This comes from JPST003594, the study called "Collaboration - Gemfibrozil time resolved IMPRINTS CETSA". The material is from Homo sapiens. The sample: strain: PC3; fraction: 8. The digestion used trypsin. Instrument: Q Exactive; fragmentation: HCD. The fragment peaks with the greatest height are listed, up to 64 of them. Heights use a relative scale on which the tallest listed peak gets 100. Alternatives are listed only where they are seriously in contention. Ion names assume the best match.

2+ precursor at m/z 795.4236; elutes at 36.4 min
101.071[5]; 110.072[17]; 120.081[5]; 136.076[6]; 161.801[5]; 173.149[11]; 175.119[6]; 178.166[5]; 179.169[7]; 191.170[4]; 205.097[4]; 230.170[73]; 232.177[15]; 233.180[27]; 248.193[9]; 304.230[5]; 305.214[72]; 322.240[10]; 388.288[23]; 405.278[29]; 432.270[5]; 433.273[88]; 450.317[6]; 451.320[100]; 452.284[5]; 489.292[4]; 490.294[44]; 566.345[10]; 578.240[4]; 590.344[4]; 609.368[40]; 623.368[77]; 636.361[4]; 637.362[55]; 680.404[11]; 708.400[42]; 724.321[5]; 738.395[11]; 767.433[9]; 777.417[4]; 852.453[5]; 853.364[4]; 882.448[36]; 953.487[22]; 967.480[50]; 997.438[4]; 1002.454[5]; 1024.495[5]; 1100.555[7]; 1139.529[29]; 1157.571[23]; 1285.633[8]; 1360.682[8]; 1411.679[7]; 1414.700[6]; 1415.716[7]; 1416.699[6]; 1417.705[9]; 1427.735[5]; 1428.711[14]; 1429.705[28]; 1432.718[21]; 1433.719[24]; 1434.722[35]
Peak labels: 101.07 = immonium Q, 120.08 = immonium F, 205.10 = int. GF, 305.21 = cleaved tag, 405.28 = a1, 433.27 = b1, 451.32 = y1, 490.29 = b2, 566.35 = y2, 609.37 = a3, 623.37 = y3, 637.36 = b3, 680.40 = a4, 708.40 = b4, 738.40 = y4, 777.42 = b5-H2O, 852.45 = b6, 882.45 = y6, 953.49 = y7, 967.48 = b7, 1024.50 = b8, 1100.56 = y8, 1139.53 = b9, 1157.57 = y9
Suggested sequence: [TMTpro]-QGFASGDGDK[TMTpro] 0.99
Molecular formula: C56[13C]14H110N14[15N]4O23
Theoretical neutral mass: 1588.8342 Da
Intensity explained: 63%
Backbone bonds with an ion: 8 of 9
Taxon: Homo sapiens
Measured neutral mass: 1588.833 Da
Specificity: one end was not made by the enzyme
Order taken from the database: S5-G6